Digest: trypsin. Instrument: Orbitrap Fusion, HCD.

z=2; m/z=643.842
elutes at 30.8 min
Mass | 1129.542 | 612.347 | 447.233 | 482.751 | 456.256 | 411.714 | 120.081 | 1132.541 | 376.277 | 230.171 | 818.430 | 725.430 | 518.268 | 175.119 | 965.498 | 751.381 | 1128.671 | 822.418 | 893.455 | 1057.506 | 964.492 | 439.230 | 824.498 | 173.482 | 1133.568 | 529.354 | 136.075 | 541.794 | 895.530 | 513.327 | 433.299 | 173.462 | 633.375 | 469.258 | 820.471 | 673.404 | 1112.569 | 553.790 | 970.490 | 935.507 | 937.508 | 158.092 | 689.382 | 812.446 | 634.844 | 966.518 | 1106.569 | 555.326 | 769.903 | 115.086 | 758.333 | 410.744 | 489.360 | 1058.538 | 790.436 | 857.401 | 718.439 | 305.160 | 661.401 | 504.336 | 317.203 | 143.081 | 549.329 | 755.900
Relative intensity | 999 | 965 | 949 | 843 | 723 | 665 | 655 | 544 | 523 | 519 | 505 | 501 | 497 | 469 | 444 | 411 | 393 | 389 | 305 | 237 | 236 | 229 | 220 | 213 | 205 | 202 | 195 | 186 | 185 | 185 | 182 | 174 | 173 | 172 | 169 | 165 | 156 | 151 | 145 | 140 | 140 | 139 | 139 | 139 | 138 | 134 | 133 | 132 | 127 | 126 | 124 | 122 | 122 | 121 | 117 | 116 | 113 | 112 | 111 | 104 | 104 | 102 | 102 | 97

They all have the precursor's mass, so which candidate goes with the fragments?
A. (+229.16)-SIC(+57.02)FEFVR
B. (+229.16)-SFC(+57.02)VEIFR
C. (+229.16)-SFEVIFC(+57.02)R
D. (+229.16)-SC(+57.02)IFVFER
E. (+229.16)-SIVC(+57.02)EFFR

Choice E ((+229.16)-SIVC(+57.02)EFFR). Tally of matched b and y ions: 5 for A, 5 for B, 4 for C, 4 for D and 11 for E.

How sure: 99%
Peaks accounted for:
175.119 y(1)
469.258 y(3)
758.333 y(5)
857.401 y(6)
970.490 y(7)
317.203 b(1)
529.354 b(3)
689.382 b(4)
818.430 b(5)
965.498 b(6)
1112.569 b(7)
158.092 y(1)-17
305.160 y(2)-17
790.436 a(5)
937.508 a(6)
634.844 p-18(2+)
120.081 F immonium
230.171 whole tag
Looks chimeric with: (+229.16)-TAFSDAAAAAVLGVPPSR (3+, m/z 644.03): y(4) 456.256, b(3) 549.329, y(5) 555.326, y(6) 612.347, y(7) 725.430, b(5) 751.381, b(6) 822.418, y(8) 824.498, b(7) 893.455, b(8) 964.492, b(10) 1106.569